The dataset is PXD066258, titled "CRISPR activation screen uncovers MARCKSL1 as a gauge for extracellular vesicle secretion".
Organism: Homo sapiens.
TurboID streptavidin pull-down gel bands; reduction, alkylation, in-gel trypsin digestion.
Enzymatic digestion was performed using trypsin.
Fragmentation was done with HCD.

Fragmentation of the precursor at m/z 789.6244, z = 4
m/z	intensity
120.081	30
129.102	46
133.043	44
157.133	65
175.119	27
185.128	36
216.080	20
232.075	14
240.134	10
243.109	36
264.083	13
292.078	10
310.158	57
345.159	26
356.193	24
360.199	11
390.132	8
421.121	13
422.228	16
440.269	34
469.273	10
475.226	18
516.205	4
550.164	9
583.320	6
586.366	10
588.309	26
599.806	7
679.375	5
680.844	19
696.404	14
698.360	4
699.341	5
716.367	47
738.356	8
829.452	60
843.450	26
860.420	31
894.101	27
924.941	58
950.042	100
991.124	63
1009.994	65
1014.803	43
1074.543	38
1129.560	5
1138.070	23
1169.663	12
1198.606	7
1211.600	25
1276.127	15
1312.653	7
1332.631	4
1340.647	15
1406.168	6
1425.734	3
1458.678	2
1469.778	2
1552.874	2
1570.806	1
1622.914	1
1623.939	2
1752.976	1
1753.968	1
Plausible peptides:
- LAC[Carbamidomethyl]MEEFQKAVELMDRTEMPC[Carbamidomethyl]QALVR	firm
Theoretical neutral mass: 3154.4742 Da
Precursor mass error: -1.8 ppm
Explained intensity: 58%
Protein match: Cytoskeleton-associated protein 5 (CKAP5, Q14008)
Organism: Homo sapiens
Observed mass: 3154.468 Da
Order not shown by the fragments: A10-V11, L13-M14, R16-M19, P20-C21, Q22-V25
Fragment annotation:
1009.99,y17 2+
157.13,a2
991.12,y24 3+
924.94,y15 2+
716.37,y18 3+
133.04,Imm-C(cam)
1014.80,y25 3+
185.13,b2
860.42,y14 2+
120.08,Imm-F
894.10,y22 3+
175.12,y1
843.45,y7
345.16,b3
1211.60,y20 2+
1138.07,y19 2+
680.84,y11 2+
422.23,y7 2+
1276.13,y21 2+
1340.65,y22 2+
232.08,internal AC[Carbamidomethyl]
421.12,internal C[Carbamidomethyl]ME
264.08,internal C[Carbamidomethyl]M-CO
292.08,internal C[Carbamidomethyl]M
586.37,y5
550.16,internal C[Carbamidomethyl]MEE
390.13,internal MEE
738.36,y12 2+
1406.17,y23 2+
1129.56,y19-NH3 2+
1458.68,y12-NH3